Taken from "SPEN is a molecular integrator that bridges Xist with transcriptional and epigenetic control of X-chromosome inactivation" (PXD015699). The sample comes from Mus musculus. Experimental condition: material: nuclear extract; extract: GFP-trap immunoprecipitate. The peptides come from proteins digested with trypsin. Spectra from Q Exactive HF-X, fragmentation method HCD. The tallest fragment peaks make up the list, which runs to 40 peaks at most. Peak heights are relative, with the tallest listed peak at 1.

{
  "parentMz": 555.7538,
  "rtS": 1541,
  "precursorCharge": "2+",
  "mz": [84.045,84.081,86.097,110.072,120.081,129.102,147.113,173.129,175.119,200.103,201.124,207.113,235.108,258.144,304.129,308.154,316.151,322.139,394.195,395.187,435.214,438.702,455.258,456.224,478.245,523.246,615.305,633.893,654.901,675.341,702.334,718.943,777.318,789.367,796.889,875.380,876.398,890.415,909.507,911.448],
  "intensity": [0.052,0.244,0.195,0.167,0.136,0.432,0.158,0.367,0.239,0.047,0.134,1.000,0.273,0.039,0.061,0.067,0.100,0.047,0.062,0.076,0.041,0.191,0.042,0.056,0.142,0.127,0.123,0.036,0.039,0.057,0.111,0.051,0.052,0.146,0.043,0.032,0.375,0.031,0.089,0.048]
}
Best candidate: SFSSSHSLCR
Reliability: 99%
PTMs: none
Formula: C45H71N15O16S
Theoretical neutral mass: 1109.4924 Da
Precursor mass error: +0.6 ppm
Share of listed intensity explained: 67%
Cleavages seen: 6 of 9
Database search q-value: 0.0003
Neutral mass: 1109.493 Da
Order not shown by the fragments: S1-F2, S7-C9
Matched peaks: 86.097: L/I immonium; 110.072: H immonium; 120.081: F immonium; 173.129: int. SL-CO; 175.119: y1+; 201.124: int. SL; 207.113: a2+; 235.108: b2+; 304.129: b3-H2O+; 308.154: y5++; 322.139: b3+; 395.187: y7++; 438.702: y8++; 478.245: y4+; 615.305: y5+; 702.334: y6+; 789.367: y7+; 876.398: y8+